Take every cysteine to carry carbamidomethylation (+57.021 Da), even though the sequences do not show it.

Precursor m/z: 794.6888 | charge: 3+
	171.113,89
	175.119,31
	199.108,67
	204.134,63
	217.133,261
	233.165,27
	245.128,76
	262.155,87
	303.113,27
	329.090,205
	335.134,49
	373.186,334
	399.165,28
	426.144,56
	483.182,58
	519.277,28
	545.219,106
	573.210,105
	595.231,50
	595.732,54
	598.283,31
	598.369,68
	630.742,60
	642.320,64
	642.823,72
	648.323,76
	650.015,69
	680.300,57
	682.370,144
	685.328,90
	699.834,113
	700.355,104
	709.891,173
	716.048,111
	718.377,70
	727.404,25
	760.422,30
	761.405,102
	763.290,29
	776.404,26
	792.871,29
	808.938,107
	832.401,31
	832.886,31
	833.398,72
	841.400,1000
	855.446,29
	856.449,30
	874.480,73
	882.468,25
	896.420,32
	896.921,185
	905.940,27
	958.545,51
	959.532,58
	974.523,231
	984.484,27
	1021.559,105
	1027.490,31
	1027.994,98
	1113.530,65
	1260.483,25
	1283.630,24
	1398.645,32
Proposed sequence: [Gln->pyro-Glu]-QGCPFQPWDGLEEHSQALSGR
Confidence: almost certain
Formula: C103H148N30O34S
Explained intensity: 50%
Protein match: DNA dC->dU-editing enzyme APOBEC-3B (APOBEC3B, Q9UH17)
Ions assigned: 175.119 y(1); 329.090 b(3); 373.186 internal PFQ; 399.165 internal PWD; 426.144 b(4); 483.182 internal EEHS; 545.219 a(5); 573.210 b(5); 642.320 y(12)++; 642.823 y(12)++ 13C; 685.328 y(18)+++; 699.834 y(13)++; 718.377 y(7); 792.871 y(14)++; 832.401 y(15)-H2O++; 832.886 y(15)-NH3++; 841.400 y(15)++; 855.446 y(8); 856.449 y(8) 13C; 896.420 y(16)-H2O++; 896.921 y(16)-NH3++; 984.484 y(9); 1027.490 y(18)++; 1113.530 y(10); 1283.630 y(12); 1398.645 y(13)

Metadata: The origin of the sample is Homo sapiens. The sample: strain: U2OS; treatment: hydroxyurea; time: 2 h; extract: His10-SUMO-2 conjugate purification (denaturing). Enzymatic digestion was performed using trypsin. The fragments were produced by HCD.